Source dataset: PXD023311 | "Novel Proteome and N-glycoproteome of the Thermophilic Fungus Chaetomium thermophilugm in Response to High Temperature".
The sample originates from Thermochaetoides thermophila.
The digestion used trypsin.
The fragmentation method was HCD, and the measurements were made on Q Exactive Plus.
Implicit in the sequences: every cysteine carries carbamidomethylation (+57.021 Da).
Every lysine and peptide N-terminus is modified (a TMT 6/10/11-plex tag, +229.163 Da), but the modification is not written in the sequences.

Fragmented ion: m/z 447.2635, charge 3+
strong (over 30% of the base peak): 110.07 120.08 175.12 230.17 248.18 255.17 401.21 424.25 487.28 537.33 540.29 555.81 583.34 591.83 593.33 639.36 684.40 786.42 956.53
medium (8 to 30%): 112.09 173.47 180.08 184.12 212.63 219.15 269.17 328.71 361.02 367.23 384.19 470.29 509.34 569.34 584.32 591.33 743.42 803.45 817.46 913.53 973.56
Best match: HGIFVRPER - 0.99
PTMs: only the fixed ones
Monoisotopic mass: 1338.7723 Da
Precursor error: -2.7 ppm
Explained intensity: 65%
Backbone bonds with an ion: 6 of 8
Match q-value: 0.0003
Precursor neutral mass: 1338.769 Da
Identified fragments:
110.07,Imm-H
112.09,Imm-R-NH3
120.08,Imm-F
175.12,y1
184.12,b1++
212.63,b2++
230.17,tag ion
269.17,b3++
367.23,b1
384.19,y3-NH3
401.21,y3
424.25,b2
470.29,b6++
487.28,y8++
509.34,a3
537.33,b3
540.29,y4-NH3
583.34,b8++
639.36,y5-NH3
684.40,b4
786.42,y6-NH3
803.45,y6
956.53,y8-NH3
973.56,y8